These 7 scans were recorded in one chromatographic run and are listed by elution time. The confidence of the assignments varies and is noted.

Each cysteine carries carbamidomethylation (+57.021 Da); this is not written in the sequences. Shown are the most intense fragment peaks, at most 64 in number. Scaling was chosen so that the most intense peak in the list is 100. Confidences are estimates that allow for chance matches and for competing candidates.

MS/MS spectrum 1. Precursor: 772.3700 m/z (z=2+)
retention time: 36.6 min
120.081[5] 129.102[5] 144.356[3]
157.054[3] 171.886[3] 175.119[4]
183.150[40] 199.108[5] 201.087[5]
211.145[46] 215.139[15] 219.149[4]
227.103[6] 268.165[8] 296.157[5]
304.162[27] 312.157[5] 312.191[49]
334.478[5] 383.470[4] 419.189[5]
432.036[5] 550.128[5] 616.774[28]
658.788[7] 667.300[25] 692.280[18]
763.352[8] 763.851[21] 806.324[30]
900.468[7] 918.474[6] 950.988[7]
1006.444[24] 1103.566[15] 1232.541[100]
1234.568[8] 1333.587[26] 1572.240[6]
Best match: PLTPESINGTDDER
Match confidence: 0.99
Error: +6.0 ppm; Species: Homo sapiens; Observed mass: 1542.725 Da; Order not fixed by the main ion series: P1-L2, P4-E5, S6-I7, G9-D11
Annotated peaks: 175.119 (y1), 183.150 (a2), 199.108 (int. TP), 211.145 (b2), 215.139 (int. LT), 227.103 (int. PE), 304.162 (y2), 312.191 (b3), 419.189 (y3), 616.774 (y11 2+), 658.788 (y12-NH3 2+), 667.300 (y12 2+), 692.280 (y6), 763.851 (p-NH3 2+), 806.324 (y7), 1006.444 (y9), 1232.541 (y11), 1333.587 (y12)

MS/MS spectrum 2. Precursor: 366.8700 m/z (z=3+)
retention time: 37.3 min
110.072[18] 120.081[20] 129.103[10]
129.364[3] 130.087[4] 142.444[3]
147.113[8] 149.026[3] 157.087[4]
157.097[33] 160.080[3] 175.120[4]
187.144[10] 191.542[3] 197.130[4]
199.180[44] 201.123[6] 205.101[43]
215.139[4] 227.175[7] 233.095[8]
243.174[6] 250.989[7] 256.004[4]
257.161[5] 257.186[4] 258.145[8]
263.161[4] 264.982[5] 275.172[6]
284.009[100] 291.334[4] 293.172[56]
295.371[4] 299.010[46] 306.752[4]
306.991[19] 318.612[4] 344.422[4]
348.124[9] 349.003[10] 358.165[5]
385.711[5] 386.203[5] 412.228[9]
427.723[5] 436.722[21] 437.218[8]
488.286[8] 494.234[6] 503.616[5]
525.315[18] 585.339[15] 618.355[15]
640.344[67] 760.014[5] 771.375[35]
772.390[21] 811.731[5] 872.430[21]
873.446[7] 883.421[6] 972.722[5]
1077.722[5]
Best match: IITMDLHQK
Match confidence: 0.50
Close rivals: LITMDLHQK [0.50]
Observed mass: 1097.588 Da
Annotated peaks (best match): 110.072 (imm. H), 129.103 (y1-H2O), 130.087 (y1-NH3), 147.113 (y1), 199.180 (a2), 227.175 (b2), 257.161 (y2-H2O), 258.145 (y2-NH3), 263.161 (y4 2+), 275.172 (y2), 348.124 (int. TMD), 412.228 (y3), 436.722 (y7 2+), 494.234 (int. DLHQ), 525.315 (y4), 640.344 (y5), 771.375 (y6), 872.430 (y7)

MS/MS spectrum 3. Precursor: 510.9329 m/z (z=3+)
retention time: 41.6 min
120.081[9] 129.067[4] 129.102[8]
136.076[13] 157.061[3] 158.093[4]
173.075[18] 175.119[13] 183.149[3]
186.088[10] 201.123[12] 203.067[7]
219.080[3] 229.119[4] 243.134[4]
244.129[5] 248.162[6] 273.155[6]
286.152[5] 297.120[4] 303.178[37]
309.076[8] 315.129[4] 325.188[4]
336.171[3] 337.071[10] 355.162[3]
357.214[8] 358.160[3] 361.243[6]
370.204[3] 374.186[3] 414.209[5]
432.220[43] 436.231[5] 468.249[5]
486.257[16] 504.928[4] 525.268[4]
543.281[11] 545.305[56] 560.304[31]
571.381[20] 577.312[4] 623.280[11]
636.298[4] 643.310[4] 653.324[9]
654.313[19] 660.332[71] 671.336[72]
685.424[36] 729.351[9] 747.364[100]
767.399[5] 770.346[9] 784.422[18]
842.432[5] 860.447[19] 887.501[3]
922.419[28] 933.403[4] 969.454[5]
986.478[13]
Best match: KDLEGQLSDLEQR
Match confidence: 0.99
Error: +5.4 ppm; Species: Homo sapiens; Observed mass: 1529.777 Da; Order not fixed by the main ion series: K1-D2
Annotated peaks: 158.093 (y1-NH3), 175.119 (y1), 186.088 (int. GQ), 201.123 (int. LS), 203.067 (int. SD), 229.119 (int. DL), 243.134 (int. LE), 244.129 (b2), 273.155 (y4 2+), 286.152 (y2-NH3), 297.120 (int. EGQ-H2O), 303.178 (y2), 315.129 (int. EGQ), 336.171 (b6 2+), 357.214 (b3), 358.160 (int. DLE), 374.186 (y6 2+), 414.209 (y3-H2O), 432.220 (y3), 436.231 (b8 2+), 468.249 (b4-H2O), 486.257 (b4), 504.928 (p-H2O 3+), 525.268 (b5-H2O), 543.281 (b5), 545.305 (y4), 643.310 (y5-NH3), 653.324 (b6-H2O), 654.313 (b6-NH3), 660.332 (y5), 671.336 (b6), 729.351 (y6-H2O), 747.364 (y6), 767.399 (b7-NH3), 784.422 (b7), 842.432 (y7-H2O), 860.447 (y7), 969.454 (b9-NH3), 986.478 (b9)

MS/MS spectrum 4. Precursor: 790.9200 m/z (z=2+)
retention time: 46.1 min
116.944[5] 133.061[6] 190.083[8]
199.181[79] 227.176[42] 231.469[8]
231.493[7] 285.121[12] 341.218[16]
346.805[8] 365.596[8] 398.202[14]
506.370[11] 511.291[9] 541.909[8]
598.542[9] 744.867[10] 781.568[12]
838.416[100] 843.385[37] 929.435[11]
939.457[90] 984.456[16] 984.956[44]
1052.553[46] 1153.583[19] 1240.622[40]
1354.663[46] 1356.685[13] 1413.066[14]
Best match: IINSTITPNMTFTK
Match confidence: 0.90
Error: -1.6 ppm; Observed mass: 1579.825 Da; Order not fixed by the main ion series: P8-K14
Annotated peaks: 199.181 (a2), 227.176 (b2), 341.218 (b3), 511.291 (b5-H2O), 838.416 (y7), 939.457 (y8), 1052.553 (y9), 1153.583 (y10), 1240.622 (y11), 1354.663 (y12)

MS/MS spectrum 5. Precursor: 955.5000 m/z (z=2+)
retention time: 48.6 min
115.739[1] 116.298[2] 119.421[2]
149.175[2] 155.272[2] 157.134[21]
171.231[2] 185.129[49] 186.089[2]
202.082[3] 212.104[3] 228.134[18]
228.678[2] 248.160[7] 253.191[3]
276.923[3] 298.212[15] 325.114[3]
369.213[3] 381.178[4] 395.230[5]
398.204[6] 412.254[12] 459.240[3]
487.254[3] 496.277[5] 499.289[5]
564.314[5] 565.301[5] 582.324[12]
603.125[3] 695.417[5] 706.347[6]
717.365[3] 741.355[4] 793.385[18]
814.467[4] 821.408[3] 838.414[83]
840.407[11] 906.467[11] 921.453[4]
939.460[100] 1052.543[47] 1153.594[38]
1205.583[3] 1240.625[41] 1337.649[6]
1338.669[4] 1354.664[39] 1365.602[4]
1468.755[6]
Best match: [+43.0058]-SKAIINSTITPNMTFTK
Match confidence: 0.70
Close rivals: SK[+43.0058]AIINSTITPNMTFTK [0.20]
Species: Homo sapiens; Observed mass: 1908.985 Da
Annotated peaks (best match): 157.134 (int. AI-CO), 185.129 (int. AI), 202.082 (int. NS), 212.104 (int. PN), 228.134 (int. IN), 248.160 (y2), 298.212 (int. AII), 395.230 (y3), 412.254 (int. AIIN), 496.277 (y4), 741.355 (y6), 838.414 (y7), 921.453 (y8-H2O), 939.460 (y8), 1052.543 (y9), 1153.594 (y10), 1240.625 (y11), 1337.649 (y12-NH3), 1354.664 (y12)

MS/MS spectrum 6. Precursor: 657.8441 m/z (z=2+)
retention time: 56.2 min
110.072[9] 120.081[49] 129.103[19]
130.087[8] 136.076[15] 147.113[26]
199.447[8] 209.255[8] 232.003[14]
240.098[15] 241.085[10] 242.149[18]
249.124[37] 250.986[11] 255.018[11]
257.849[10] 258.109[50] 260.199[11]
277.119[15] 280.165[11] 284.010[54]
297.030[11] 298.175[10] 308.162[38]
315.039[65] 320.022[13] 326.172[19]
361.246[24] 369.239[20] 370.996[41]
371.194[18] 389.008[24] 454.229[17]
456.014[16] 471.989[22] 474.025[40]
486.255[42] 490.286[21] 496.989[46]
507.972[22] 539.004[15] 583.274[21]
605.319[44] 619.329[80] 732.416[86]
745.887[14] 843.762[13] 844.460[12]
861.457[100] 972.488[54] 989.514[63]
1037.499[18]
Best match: [-17.0265]-QTIQELEETLK
Match confidence: 0.99
Error: +1.7 ppm; Species: Homo sapiens; Observed mass: 1313.674 Da; Order not fixed by the main ion series: Q1-I3
Annotated peaks: 129.103 (y1-H2O), 130.087 (y1-NH3), 147.113 (y1), 240.098 (int. QE-H2O), 242.149 (int. IQ), 258.109 (int. QE), 260.199 (y2), 298.175 (a3), 308.162 (b3-H2O), 326.172 (b3), 361.246 (y3), 371.194 (int. IQE), 454.229 (b4), 486.255 (y8-H2O 2+), 490.286 (y4), 583.274 (b5), 619.329 (y5), 732.416 (y6), 861.457 (y7), 972.488 (y8-NH3), 989.514 (y8)

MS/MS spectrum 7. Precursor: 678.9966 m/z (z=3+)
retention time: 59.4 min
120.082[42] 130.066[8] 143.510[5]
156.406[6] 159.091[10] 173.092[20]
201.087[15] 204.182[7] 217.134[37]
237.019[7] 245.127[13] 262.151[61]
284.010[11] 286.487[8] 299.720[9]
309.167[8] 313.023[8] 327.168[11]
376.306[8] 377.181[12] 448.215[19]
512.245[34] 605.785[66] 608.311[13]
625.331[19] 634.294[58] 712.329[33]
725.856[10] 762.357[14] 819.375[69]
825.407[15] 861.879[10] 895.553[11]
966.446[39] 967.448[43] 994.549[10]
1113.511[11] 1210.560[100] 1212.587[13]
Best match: M[+15.9949]TFTKTSQKFGQWADSR
Match confidence: 0.90
Error: +2.5 ppm; Observed mass: 2033.968 Da; Order not fixed by the main ion series: M1-K9, S16-R17
Annotated peaks: 120.082 (imm. F), 159.091 (imm. W), 245.127 (y2-NH3), 262.151 (y2), 377.181 (y3), 448.215 (y4), 634.294 (y5), 762.357 (y6), 819.375 (y7), 966.446 (y8), 967.448 (y8 13C)

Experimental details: The biological material was derived from Homo sapiens. These are HCD spectra.